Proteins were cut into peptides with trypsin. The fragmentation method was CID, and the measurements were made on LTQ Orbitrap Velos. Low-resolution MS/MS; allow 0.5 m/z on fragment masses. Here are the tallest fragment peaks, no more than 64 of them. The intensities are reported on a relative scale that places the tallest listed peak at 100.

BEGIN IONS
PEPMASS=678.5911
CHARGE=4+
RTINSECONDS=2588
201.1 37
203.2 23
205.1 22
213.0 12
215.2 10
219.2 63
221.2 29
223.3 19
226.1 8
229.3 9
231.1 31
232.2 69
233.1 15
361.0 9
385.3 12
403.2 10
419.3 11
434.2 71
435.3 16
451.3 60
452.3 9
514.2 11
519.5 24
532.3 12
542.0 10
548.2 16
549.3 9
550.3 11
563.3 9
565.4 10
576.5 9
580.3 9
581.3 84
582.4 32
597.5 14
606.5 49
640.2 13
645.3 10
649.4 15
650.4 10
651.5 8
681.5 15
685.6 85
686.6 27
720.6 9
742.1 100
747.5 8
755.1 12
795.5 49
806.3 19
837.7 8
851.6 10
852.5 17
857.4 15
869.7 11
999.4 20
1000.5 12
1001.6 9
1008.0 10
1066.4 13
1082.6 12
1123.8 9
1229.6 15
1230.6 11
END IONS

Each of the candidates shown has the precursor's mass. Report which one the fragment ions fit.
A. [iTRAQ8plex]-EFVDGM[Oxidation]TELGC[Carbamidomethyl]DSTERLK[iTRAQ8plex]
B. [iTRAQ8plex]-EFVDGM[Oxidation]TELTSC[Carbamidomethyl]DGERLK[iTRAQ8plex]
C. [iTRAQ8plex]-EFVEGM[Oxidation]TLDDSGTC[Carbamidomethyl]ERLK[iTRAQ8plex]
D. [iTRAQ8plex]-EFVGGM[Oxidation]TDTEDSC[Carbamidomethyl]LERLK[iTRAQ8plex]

A, which is [iTRAQ8plex]-EFVDGM[Oxidation]TELGC[Carbamidomethyl]DSTERLK[iTRAQ8plex]. How many b and y ions match? 18 for A, 15 for B, 9 for C and 8 for D.

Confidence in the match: 99%
Matched peaks:
| m/z | ion |
|---|---|
| 226.1 | y1²⁺ |
| 434.2 | b1 |
| 435.3 | b1+i |
| 451.3 | y1 |
| 452.3 | y1+i |
| 519.5 | y6²⁺ |
| 563.3 | b2-H2O |
| 581.3 | b2 |
| 582.4 | b2+i |
| 685.6 | y9²⁺ |
| 720.6 | y3 |
| 742.1 | y10²⁺ |
| 795.5 | b4 |
| 806.3 | y11²⁺ |
| 852.5 | b5 |
| 857.4 | y12²⁺ |
| 999.4 | b6 |
| 1000.5 | b6+i |
| 1082.6 | b7-H2O |
| 1229.6 | b8 |
| 1230.6 | b8+i |